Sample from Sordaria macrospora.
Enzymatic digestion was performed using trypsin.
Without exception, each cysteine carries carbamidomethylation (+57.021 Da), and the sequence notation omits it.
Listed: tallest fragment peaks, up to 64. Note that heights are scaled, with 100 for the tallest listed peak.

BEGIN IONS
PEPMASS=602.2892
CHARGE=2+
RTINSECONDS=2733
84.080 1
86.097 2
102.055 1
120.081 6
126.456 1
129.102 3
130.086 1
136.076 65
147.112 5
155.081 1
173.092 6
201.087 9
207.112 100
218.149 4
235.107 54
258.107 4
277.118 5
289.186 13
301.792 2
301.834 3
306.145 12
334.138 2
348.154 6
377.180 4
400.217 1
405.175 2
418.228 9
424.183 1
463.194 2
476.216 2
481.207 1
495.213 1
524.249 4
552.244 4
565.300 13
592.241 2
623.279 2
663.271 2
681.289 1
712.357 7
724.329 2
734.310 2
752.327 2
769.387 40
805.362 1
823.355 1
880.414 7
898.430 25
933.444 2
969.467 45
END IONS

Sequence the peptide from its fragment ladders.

The neutral mass of the precursor (m/z 602.2892, 2+) is 1202.564 Da.

Reading from the C-terminal end, the y series starts at water plus a proton (19.018):
y1 147.112: +128.094 = K
y2 218.149: +71.037 = A
y3 289.186: +71.037 = A
y4 418.228: +129.042 = E
y5 565.300: +147.072 = F
y6 712.357: +147.057 = F
y7 769.387: +57.030 = G
y8 898.430: +129.043 = E
y9 969.467: +71.037 = A
Last y ion to whole peptide (MH+): 234.10 = a gap consistent with A + Y, or F + S, or H + P

Take a proton (1.007) as the start and read the b series from the N-terminus:
b2 235.107: +234.100 = a gap consistent with A + Y, or F + S, or H + P
b3 306.145: +71.038 = A

Partial sequence: (234.100 Da)AEGFFEAAK.

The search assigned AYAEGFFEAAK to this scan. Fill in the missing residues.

AY weighs 234.100, for the gap of 234.100.
Peptide mass: 1202.561 Da (calculated).

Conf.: 0.99
Labelled peaks: [(84.080, "imm. K-NH3"), (102.055, "imm. E"), (120.081, "imm. F"), (129.102, "y1-H2O"), (130.086, "y1-NH3"), (136.076, "imm. Y"), (147.112, "y1"), (173.092, "internal AE-CO"), (201.087, "internal AE"), (207.112, "a2"), (218.149, "y2"), (235.107, "b2"), (258.107, "internal AEG"), (277.118, "internal FE"), (289.186, "y3"), (306.145, "b3"), (334.138, "internal EGF"), (348.154, "internal FEA"), (400.217, "y4-H2O"), (405.175, "internal AEGF"), (418.228, "y4"), (424.183, "internal FFE"), (481.207, "internal EGFF"), (565.300, "y5"), (712.357, "y6"), (769.387, "y7"), (880.414, "y8-H2O"), (898.430, "y8"), (969.467, "y9")]